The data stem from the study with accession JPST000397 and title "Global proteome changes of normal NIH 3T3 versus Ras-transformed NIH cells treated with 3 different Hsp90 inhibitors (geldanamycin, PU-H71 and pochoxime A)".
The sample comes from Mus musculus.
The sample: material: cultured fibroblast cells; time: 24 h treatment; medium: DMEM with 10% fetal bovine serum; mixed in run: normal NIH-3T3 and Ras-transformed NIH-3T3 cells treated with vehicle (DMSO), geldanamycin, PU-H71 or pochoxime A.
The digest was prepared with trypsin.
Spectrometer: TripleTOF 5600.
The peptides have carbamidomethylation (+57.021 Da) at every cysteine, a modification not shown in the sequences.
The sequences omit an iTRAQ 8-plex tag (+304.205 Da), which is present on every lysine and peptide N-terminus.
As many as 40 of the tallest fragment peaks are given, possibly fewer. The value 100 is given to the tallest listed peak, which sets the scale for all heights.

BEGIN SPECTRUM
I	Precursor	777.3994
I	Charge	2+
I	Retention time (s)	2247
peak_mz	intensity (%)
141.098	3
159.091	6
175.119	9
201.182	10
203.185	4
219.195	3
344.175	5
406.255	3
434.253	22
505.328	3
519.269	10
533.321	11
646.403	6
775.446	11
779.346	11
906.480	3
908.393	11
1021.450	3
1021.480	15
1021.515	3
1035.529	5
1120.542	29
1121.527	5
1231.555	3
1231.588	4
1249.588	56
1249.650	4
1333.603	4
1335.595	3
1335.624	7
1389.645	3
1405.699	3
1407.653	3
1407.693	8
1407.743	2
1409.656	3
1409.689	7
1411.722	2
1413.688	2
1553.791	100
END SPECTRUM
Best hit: EVLEMESAWR
Assignment confidence: 99%
Modified residues: only the fixed ones; Elemental formula: C61[13C]7H108N17[15N]O21S; Error: -1.3 ppm; Intensity explained: 64%; Cleavages seen: 7 of 9; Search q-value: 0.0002; From protein: Plectin (Plec, Q9QXS1); Protein's organism: Mus musculus; Measured neutral mass: 1552.784 Da
Identified fragments:
159.091	imm W
175.119	y(1)
344.175	y(2)-NH3
406.255	a(1)
434.253	b(1)
505.328	a(2)
519.269	y(4)
533.321	b(2)
646.403	b(3)
775.446	b(4)
779.346	y(6)
906.480	b(5)
908.393	y(7)
1021.480	y(8)
1035.529	b(6)
1120.542	y(9)
1553.791	precursor